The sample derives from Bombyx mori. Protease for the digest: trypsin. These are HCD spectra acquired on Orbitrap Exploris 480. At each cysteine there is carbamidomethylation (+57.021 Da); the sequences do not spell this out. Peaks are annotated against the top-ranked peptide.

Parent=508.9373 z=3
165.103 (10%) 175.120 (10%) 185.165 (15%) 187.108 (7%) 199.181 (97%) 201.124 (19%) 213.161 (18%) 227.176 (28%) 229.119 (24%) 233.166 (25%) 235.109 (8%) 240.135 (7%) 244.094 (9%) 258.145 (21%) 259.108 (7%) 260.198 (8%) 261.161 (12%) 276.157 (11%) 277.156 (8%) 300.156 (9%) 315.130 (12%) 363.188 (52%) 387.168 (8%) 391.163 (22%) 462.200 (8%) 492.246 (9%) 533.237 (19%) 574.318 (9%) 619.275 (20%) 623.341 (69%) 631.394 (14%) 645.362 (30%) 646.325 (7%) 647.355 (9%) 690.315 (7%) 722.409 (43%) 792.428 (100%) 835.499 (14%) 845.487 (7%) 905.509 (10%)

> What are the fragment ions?
- y2, 276.157
- y3, 363.188
- y5, 623.341
- y6, 722.409
- y7, 835.499
- b2, 229.119
- b5, 619.275
- b6, 690.315
- y2-H2O, 258.145
- y4-H2O, 492.246
- a2, 201.124
- internal-DAL, 300.156
- internal-QDA, 315.130
- internal-FQD, 391.163
- internal-FQDA, 462.200

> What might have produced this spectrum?
1) VEFQDALVLFSEK: 99%
Further peaks fit a co-eluting peptide: LIFAENAIK [z=2] - b2 227.176, y2 260.198, y5 574.318, y6 645.362, y7 792.428, y8 905.509